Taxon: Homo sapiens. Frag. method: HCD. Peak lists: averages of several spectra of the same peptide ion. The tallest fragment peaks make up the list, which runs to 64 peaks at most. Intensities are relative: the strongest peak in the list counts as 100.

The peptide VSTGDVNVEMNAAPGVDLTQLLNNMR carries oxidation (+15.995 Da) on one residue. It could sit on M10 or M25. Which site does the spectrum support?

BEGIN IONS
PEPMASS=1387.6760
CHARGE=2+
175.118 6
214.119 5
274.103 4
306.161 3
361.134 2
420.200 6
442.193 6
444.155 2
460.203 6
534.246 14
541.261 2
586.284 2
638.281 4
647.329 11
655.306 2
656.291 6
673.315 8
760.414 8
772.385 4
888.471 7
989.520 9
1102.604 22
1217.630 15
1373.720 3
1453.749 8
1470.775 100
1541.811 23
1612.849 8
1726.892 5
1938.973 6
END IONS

The peptide is VSTGDVNVEM[Oxidation]NAAPGVDLTQLLNNMR, with the modification on M10. Evidence: y9 at 1102.604, y13 at 1470.775 and y14 at 1541.811. Fits M10. Does not fit M25.

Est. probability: 99%
Peaks accounted for: y1 (175.118), internal VN (214.119), internal TGD (274.103), y2 (306.161), internal STGD (361.134), y3 (420.200), b5-18 (442.193), b5 (460.203), y4 (534.246), b6-18 (541.261), y5 (647.329), b7-18 (655.306), b7-17 (656.291), b7 (673.315), y6 (760.414), b8 (772.385), y7 (888.471), y8 (989.520), y9 (1102.604), y10 (1217.630), y12 (1373.720), y13-17 (1453.749), y13 (1470.775), y14 (1541.811), y15 (1612.849), y16 (1726.892), y18-64 (1938.973)